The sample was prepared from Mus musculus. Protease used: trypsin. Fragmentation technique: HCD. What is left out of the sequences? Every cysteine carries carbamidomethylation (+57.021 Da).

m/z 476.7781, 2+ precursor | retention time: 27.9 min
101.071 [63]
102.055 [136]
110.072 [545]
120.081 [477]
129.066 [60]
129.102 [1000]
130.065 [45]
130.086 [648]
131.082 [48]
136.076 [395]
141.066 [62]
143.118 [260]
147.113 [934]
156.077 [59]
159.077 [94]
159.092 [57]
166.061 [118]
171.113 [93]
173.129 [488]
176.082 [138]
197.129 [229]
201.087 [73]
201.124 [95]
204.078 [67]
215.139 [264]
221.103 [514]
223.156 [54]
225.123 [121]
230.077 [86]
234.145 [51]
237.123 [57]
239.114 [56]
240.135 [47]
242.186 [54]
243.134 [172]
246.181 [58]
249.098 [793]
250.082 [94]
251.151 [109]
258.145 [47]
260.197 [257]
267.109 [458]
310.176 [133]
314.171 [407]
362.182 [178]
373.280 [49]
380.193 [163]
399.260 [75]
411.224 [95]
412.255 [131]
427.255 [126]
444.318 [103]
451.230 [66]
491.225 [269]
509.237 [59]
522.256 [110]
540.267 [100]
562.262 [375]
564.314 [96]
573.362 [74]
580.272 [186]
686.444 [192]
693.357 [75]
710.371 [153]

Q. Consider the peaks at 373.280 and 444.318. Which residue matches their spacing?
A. A difference of 71.038 is observed; it matches alanine (A), residue mass 71.037.

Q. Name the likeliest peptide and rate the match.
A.
#1 EHLEALLK | 99%

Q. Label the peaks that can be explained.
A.
- y1-18, 129.102
- y1, 147.113
- b2-18, 249.098
- y1-17, 130.086
- imm H, 110.072
- b2, 267.109
- internal-LEA, 314.171
- b5-18, 562.262
- b4-18, 491.225
- internal-LE-28, 215.139
- y2, 260.197
- y6, 686.444
- b5, 580.272
- b3-18, 362.182
- internal-LE, 243.134
- b3, 380.193
- a1, 102.055
- y7^2, 412.255
- internal-LEAL, 427.255
- internal-LE-18, 225.123
- internal-HL, 251.151
- y4, 444.318
- b6, 693.357
- y5, 573.362
- internal-EA, 201.087
- internal-HLEA, 451.230
- b4, 509.237
- a2, 239.114
- internal-HL-28, 223.156
- y2-18, 242.186
- y3, 373.280

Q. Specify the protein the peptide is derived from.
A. Conserved oligomeric Golgi complex subunit 6 (Cog6, Q8R3I3), residues 324 to 331.

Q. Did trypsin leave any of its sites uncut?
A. Missed sites: 0.

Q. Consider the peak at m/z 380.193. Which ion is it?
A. m/z: 380.193 | Ion: b3 | Description: the first 3 residues (EHL), charge 1+

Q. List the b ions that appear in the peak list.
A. b2, b3, b4, b5 and b6.